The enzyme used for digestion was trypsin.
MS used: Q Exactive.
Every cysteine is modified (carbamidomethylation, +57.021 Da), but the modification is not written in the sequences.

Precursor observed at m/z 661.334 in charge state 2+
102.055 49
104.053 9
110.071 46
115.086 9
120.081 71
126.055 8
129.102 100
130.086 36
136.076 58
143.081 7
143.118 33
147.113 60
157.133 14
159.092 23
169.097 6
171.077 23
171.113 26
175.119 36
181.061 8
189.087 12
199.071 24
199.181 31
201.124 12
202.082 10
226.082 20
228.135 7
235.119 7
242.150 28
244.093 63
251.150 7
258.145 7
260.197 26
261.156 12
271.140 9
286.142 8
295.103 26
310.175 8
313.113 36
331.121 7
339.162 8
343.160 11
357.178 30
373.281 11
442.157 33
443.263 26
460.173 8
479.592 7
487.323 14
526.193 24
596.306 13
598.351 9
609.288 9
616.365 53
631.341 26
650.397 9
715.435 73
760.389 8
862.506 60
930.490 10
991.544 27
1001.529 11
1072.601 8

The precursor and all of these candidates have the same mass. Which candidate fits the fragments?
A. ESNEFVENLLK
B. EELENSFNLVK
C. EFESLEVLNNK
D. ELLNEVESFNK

A - ESNEFVENLLK.

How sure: very strong, 99%
Peak labels: 147.113 = y1 | 260.197 = y2 | 373.281 = y3 | 487.323 = y4 | 616.365 = y5 | 715.435 = y6 | 862.506 = y7 | 991.544 = y8 | 331.121 = b3 | 129.102 = y1-H2O | 130.086 = y1-NH3 | 598.351 = y5-H2O | 199.071 = b2-H2O | 313.113 = b3-H2O | 442.157 = b4-H2O | 102.055 = a1 | 189.087 = a2 | 202.082 = int(SN) | 226.082 = int(NE-H2O) | 228.135 = int(NL) | 244.093 = int(NE) | 343.160 = int(VEN) | 357.178 = int(ENL) | 120.081 = F immonium